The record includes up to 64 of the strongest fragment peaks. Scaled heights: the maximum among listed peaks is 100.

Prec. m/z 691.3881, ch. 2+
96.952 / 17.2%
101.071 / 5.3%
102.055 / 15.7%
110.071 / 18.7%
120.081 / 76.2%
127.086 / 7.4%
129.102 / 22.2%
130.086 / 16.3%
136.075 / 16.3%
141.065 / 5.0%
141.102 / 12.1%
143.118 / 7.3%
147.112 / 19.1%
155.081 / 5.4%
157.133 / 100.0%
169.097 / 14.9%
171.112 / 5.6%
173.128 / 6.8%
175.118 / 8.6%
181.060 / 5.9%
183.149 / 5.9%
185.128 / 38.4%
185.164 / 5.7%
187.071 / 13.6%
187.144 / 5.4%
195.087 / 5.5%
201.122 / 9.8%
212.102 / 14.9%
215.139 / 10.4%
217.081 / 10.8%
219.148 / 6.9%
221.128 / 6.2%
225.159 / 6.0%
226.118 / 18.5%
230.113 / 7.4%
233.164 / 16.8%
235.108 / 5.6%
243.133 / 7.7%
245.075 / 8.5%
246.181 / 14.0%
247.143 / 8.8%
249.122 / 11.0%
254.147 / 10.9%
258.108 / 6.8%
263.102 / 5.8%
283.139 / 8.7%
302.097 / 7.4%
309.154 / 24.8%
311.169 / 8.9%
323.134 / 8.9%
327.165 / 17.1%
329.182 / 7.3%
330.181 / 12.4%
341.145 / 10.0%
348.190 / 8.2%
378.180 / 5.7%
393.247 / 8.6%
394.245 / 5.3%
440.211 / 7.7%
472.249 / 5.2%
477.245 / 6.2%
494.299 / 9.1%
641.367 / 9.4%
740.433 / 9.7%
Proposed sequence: ALEGATVVFTFVK
How sure: confident
Other contenders: none
Mods: none
Formula: C66H104N14O18
Monoisotopic mass: 1380.7653 Da
Mass error: -2.6 ppm
Explained intensity: 48%
Bonds covered: 7 of 12
Neutral mass: 1380.762 Da
Cleavage: one end was not made by the enzyme
Order not shown by the fragments: A1-L2, E3-V7
Fragment assignments:
  147.112 y(1)
  246.181 y(2)
  393.247 y(3)
  494.299 y(4)
  641.367 y(5)
  740.433 y(6)
  185.128 b(2)
  129.102 y(1)-H2O
  130.086 y(1)-NH3
  157.133 a(2)
  212.102 internal-GAT-H2O
  230.113 internal-GAT
  258.108 internal-EGA
  329.182 internal-GATV
  330.181 internal-VFT-H2O
  348.190 internal-VFT
  102.055 immonium E
  120.081 immonium F

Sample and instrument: Digestion of the proteins employed trypsin. Spectra were acquired by HCD fragmentation.